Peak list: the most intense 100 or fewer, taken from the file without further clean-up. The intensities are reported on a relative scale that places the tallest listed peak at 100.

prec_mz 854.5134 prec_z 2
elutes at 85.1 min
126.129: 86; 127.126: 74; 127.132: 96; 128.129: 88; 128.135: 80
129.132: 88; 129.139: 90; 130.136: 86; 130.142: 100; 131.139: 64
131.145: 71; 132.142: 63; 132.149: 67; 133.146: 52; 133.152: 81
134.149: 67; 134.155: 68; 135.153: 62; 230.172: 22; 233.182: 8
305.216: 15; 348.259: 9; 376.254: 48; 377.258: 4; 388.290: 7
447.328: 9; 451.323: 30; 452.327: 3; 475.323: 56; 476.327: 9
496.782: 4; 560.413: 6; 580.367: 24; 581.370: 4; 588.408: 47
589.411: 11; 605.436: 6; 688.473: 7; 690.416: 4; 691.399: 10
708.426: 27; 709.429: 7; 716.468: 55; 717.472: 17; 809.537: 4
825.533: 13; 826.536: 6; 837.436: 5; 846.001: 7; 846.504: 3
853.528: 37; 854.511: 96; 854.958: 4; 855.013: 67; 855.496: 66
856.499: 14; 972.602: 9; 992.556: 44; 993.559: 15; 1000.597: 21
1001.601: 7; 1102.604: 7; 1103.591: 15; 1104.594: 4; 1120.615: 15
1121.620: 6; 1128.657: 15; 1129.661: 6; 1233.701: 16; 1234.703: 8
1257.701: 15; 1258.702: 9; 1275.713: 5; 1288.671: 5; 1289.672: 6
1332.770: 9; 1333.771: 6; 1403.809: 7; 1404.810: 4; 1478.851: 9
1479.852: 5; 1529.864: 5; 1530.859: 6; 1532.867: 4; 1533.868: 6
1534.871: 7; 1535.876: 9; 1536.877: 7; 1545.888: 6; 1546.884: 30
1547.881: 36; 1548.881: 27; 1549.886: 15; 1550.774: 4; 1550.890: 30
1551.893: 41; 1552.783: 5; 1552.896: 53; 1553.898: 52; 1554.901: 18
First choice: [TMTpro]-AVIQHFQEK[TMTpro]
Certainty: 99%
Modified residues: a TMTpro tag on the N-terminus and a TMTpro tag on K9
Chemical formula: C66[13C]14H128N16[15N]4O20
Precursor error: +9.2 ppm
Intensity explained: 79%
Bond coverage: 7 of 8
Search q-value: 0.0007
Protein match: Amyloid-beta precursor protein (App, P12023)
Protein's organism: Mus musculus
Neutral mass: 1707.012 Da
Fragment assignments: 451.323 (y1) | 580.367 (y2) | 708.426 (y3) | 992.556 (y5) | 496.782 (y5++) | 1120.615 (y6) | 1233.701 (y7) | 1332.770 (y8) | 376.254 (b1) | 475.323 (b2) | 588.408 (b3) | 716.468 (b4) | 1000.597 (b6) | 1128.657 (b7) | 1257.701 (b8) | 690.416 (y3-H2O) | 691.399 (y3-NH3) | 1102.604 (y6-H2O) | 1103.591 (y6-NH3) | 348.259 (a1) | 447.328 (a2) | 560.413 (a3) | 688.473 (a4) | 972.602 (a6) | 846.001 (p-NH3++) | 854.511 (p++) | 305.216 (cleaved tag) | 126.129 (reporter ion) | 127.126 (reporter ion) | 127.132 (reporter ion) | 128.129 (reporter ion) | 128.135 (reporter ion) | 129.132 (reporter ion) | 129.139 (reporter ion) | 130.136 (reporter ion) | 130.142 (reporter ion) | 131.139 (reporter ion) | 131.145 (reporter ion) | 132.142 (reporter ion) | 132.149 (reporter ion) | 133.146 (reporter ion) | 133.152 (reporter ion) | 134.149 (reporter ion) | 134.155 (reporter ion) | 135.153 (reporter ion) | 377.258 (b1 13C) | 452.327 (y1 13C) | 476.327 (b2 13C) | 581.370 (y2 13C) | 589.411 (b3 13C) | 709.429 (y3 13C) | 717.472 (b4 13C) | 846.504 (p-NH3++ 13C) | 855.013 (p++ 13C) | 993.559 (y5 13C) | 1001.601 (b6 13C) | 1104.594 (y6-NH3 13C) | 1121.620 (y6 13C) | 1129.661 (b7 13C) | 1234.703 (y7 13C) | 1258.702 (b8 13C) | 1333.771 (y8 13C)

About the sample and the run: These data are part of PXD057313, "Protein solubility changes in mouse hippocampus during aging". Sample species: Mus musculus. The sample: run type: fraction series; material: hippocampus; fraction: 8. Cleavage enzyme: trypsin. How were the spectra acquired? On Orbitrap Exploris 480, using HCD.